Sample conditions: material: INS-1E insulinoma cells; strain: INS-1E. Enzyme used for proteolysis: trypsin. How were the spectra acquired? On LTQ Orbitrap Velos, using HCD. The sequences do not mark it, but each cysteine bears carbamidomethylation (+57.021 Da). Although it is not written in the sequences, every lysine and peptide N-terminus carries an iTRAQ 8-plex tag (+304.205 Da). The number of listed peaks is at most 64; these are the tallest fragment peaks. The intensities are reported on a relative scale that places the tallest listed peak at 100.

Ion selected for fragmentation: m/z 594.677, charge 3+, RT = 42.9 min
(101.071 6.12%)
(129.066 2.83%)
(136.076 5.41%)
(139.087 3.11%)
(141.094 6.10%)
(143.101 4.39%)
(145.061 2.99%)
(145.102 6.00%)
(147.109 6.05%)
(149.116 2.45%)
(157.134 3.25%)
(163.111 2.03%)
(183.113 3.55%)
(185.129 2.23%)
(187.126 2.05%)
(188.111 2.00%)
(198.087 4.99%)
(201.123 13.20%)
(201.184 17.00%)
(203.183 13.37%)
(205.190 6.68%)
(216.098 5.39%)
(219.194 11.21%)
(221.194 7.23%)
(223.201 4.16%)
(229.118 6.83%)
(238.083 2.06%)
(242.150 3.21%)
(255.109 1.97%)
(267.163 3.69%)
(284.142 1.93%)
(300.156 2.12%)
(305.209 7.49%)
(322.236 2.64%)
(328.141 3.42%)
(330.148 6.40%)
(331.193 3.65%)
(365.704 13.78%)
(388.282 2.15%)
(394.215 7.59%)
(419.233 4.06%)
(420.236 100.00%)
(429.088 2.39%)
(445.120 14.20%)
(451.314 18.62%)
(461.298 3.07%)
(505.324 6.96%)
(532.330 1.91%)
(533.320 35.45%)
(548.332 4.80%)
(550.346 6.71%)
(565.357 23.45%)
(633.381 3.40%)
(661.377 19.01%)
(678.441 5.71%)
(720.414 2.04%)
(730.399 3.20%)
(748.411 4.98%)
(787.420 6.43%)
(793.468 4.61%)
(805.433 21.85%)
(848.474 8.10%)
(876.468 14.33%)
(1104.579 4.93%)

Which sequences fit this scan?
DIQSGALDINK (prob. 0.99)

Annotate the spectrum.
101.071 Q immonium
129.066 internal GA
145.061 internal SG
157.134 internal AL-CO
185.129 internal AL
198.087 internal QS-H2O
201.123 internal LD-CO
216.098 internal QS
229.118 internal LD
242.150 internal IQ
300.156 internal ALD
305.209 intact tag
420.236 b1
451.314 y1
505.324 a2
533.320 b2
548.332 y2-NH3
565.357 y2
633.381 a3
661.377 b3
678.441 y3
720.414 a4
730.399 b4-H2O
748.411 b4
787.420 b5-H2O
793.468 y4
805.433 b5
848.474 a6
876.468 b6
1104.579 b8

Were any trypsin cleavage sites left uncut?
Count: 0.

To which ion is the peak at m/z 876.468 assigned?
The signal at m/z 876.468 is annotated b6: the first 6 residues (DIQSGA), charge 1+.

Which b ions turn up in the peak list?
b1, b2, b3, b4, b5, b6 and b8.

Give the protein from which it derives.
Ligand dependent nuclear receptor corepressor-like (Lcorl, A0A8I6GLM1, Rattus norvegicus), residues 235 to 245; number of other genes with the same peptide: 1.